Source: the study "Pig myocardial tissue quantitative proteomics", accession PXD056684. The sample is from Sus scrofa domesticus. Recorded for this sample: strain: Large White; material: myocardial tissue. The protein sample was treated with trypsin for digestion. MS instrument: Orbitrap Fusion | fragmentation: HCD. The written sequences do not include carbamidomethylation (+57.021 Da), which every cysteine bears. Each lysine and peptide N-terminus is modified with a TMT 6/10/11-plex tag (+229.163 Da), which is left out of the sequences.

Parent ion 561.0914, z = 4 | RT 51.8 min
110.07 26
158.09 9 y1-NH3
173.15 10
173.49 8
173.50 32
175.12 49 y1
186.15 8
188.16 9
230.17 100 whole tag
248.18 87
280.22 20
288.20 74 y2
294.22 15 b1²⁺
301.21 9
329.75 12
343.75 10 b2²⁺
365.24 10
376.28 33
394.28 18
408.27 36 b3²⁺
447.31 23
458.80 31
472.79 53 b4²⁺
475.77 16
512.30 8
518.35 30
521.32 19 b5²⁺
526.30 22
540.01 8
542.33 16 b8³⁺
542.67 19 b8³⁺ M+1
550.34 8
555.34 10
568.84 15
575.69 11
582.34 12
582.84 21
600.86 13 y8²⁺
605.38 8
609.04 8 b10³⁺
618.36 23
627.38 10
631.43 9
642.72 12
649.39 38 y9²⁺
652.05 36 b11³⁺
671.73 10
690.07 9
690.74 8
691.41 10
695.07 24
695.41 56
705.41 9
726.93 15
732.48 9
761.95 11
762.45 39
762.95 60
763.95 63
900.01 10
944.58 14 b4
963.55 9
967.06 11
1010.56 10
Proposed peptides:
1. KVEEPPEKVTEIR | 99%
Mods: only the fixed ones | Molecular formula: C92[13C]12H176N21[15N]3O29 | Explained intensity: 36% | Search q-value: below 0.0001 | Protein match: Titin (A0A480SN35) | Location: 5020-5032 | Stretches of unproven order: P6-K8, V9-T10